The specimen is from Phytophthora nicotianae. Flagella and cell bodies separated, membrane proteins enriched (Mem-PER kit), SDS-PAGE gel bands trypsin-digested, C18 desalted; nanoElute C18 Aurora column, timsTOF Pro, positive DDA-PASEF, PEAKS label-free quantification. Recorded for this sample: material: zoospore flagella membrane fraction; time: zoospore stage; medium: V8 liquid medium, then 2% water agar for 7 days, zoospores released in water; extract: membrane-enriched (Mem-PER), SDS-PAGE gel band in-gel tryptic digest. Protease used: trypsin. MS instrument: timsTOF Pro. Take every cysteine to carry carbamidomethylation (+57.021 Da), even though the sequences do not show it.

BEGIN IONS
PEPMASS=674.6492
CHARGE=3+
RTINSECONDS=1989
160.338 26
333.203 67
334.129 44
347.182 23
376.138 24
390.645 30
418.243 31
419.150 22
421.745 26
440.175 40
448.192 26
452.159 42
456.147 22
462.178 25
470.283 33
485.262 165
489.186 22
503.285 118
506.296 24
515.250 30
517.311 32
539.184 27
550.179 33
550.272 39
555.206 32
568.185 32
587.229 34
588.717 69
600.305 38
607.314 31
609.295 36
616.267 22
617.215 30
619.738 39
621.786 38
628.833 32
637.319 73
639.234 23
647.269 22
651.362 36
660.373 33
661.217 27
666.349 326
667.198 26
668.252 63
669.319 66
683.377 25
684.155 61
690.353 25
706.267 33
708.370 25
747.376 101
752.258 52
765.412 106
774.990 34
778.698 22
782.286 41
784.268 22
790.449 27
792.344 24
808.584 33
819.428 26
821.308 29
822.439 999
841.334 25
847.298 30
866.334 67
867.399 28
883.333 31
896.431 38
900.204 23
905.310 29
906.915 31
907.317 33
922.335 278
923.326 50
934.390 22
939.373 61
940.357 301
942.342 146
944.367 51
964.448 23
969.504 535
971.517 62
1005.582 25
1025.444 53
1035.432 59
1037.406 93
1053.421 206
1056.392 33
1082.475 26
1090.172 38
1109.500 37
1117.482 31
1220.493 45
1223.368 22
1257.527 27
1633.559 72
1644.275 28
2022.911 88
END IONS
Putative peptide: NTCYQDTGLFGVYAVADK (confidence 99%)
Chemical formula: C89H132N22O30S
Bonds covered: 9 of 17
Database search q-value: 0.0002
Observed mass: 2020.926 Da
Annotation: 503.285 (y5), 666.349 (y6), 765.412 (y7), 822.439 (y8), 969.504 (y9), 485.262 (y9^2+), 539.184 (b4), 782.286 (b6), 883.333 (b7), 940.357 (b8), 1053.421 (b9), 1257.527 (b11), 922.335 (b8-18), 923.326 (b8-17), 1035.432 (b9-18), 1025.444 (a9), 452.159 (CYQ internal)